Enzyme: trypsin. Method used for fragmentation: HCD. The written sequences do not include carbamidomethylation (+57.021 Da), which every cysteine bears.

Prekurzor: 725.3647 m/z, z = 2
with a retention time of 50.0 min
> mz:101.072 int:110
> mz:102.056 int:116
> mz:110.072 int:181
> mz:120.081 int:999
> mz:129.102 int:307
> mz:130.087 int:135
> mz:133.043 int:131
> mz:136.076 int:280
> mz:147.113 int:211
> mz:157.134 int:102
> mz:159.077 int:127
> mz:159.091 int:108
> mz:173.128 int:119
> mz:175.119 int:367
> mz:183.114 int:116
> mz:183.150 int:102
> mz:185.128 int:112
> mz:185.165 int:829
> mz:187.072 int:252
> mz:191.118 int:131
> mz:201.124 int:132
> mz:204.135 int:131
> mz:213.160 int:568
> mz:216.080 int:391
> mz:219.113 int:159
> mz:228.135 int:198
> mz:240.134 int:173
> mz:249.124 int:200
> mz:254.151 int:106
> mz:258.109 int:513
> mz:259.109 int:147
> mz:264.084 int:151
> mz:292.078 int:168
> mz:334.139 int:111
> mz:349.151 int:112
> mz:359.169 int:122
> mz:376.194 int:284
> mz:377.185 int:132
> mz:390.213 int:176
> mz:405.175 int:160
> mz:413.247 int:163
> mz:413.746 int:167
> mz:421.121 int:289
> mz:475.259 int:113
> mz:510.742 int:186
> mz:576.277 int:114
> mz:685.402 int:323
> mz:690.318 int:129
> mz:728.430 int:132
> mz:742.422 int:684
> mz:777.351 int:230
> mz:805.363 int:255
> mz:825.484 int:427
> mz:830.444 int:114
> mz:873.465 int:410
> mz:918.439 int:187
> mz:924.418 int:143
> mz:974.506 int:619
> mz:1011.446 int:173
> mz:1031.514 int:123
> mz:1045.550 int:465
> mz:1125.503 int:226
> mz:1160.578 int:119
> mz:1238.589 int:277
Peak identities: F immonium 120.081; y7 742.422; y9 974.506; b3 258.109; y10 1045.550; y8 873.465; y1 175.119; y6 685.402; y3 376.194; b2 187.072; b4 405.175; a4 377.185; a2 159.077; y3-NH3 359.169; y4 475.259; internal-DAF 334.139
Peptide: ADAFATMGPLVSNR
Estimated probability: 99%
Other contenders: none found
Chemical formula: C62H100N18O20S
Monoisotopic mass: 1448.7082 Da
Error: +4.6 ppm
Explained intensity: 38%
Measured neutral mass: 1448.715 Da
Stretches of unproven order: A1-D2, P9-L10, S12-N13
Probably co-isolated: IVLNSFSNGEWGK, charge 2, m/z 725.87; its peaks: y1 147.113; y2 204.135; b2 213.160; y3 390.213; y5 576.277; y6 690.318; y7 777.351; y8 924.418; y10 1125.503; y11 1238.589